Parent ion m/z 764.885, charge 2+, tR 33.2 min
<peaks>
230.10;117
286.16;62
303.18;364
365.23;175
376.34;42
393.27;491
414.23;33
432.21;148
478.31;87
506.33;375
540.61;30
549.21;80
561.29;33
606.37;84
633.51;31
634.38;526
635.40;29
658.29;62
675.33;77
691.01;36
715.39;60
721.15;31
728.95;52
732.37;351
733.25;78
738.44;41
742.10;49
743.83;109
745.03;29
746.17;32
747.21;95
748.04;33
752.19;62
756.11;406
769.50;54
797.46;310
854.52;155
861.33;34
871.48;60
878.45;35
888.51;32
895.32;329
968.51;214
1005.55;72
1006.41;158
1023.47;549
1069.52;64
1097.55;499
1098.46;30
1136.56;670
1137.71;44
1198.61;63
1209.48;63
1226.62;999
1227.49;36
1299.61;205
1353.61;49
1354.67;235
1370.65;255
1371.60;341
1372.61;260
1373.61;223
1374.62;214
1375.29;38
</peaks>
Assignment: [TMT6plex]-YIQYGNEEQR
P(correct): 99%
Modifications: a TMT 6/10/11-plex tag on the N-terminus
Molecular formula: C64[13C]4H102N17[15N]O22
Share of listed intensity explained: 76%
Protein match: Pumilio homolog 3 (PUM3, Q15397)
Protein positions: 186-195
Species: Homo sapiens
Neutral mass: 1527.755 Da
Termini: one end was not made by the enzyme
Stretches of unproven order: none
Assigned peaks:
y2-NH3 286.16
y2 303.18
a1 365.23
b1 393.27
y3-H2O 414.23
y3 432.21
a2 478.31
b2 506.33
y4 561.29
a3 606.37
b3 634.38
b3 13C 635.40
y5-NH3 658.29
y5 675.33
y6-NH3 715.39
y6 732.37
y6 13C 733.25
prec-H2O++ 756.11
a4 769.50
b4 797.46
b5 854.52
y7-NH3 878.45
y7 895.32
b6 968.51
y8-H2O 1005.55
y8-NH3 1006.41
y8 1023.47
a7 1069.52
b7 1097.55
b7 13C 1098.46
y9 1136.56
y9 13C 1137.71
a8 1198.61
b8-NH3 1209.48
b8 1226.62
b8 13C 1227.49
b9 1354.67

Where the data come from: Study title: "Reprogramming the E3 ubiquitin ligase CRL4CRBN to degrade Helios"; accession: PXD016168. Sample: Homo sapiens. Experimental condition: run type: fraction series; strain: Jurkat; material: cells; health: T-cell acute lymphoblastic leukemia cell line; time: 4 hours; tmt channels: vehicle (DMSO) x3, ALV1 1 µM, ALV2 1 µM; fraction: 7. Protease used: trypsin. Measured on Orbitrap Fusion Lumos (CID). Fragment tolerance: 0.5 m/z.